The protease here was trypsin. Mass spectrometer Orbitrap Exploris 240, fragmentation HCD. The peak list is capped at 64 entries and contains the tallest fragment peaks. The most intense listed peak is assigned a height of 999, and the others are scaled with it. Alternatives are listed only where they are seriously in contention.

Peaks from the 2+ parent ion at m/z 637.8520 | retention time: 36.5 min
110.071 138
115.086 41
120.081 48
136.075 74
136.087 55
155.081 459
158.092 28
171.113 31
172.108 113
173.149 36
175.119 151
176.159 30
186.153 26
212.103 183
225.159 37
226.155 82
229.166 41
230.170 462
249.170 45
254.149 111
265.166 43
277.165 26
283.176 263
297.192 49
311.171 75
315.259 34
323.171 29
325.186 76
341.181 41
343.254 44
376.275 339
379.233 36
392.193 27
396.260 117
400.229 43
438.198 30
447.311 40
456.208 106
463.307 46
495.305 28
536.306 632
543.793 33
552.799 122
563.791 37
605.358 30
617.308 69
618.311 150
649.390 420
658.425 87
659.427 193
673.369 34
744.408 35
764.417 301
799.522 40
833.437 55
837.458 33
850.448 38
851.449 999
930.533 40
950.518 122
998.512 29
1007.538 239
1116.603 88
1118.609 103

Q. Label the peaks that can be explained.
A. {"376.275": "y1 +K[TMT6plex]", "536.306": "y2 +C[Carbamidomethyl]", "649.390": "y3 +I", "764.417": "y4 +D", "851.449": "y5 +S", "950.518": "y6 +V", "1007.538": "y7 +G", "552.799": "y8(2+) +P", "171.113": "b2 +LG", "325.186": "b4 +PG", "833.437": "y5-18", "543.793": "y8-18(2+)", "297.192": "a4", "155.081": "int. GP", "212.103": "int. GPG", "254.149": "int. PGV", "311.171": "int. GPGV", "341.181": "int. PGVS", "456.208": "int. PGVSD", "230.170": "whole tag"}

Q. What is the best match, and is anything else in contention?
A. LGPGVSDIC[Carbamidomethyl]K[TMT6plex]
Assignment confidence: firm, 99%
Other possibilities: none found

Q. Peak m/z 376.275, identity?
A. The peak at m/z 376.275 is assigned to y1, which represents the last residue (K), charge 1+.

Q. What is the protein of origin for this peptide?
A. Prosaposin (Psap, Q61207), residues 232 to 241.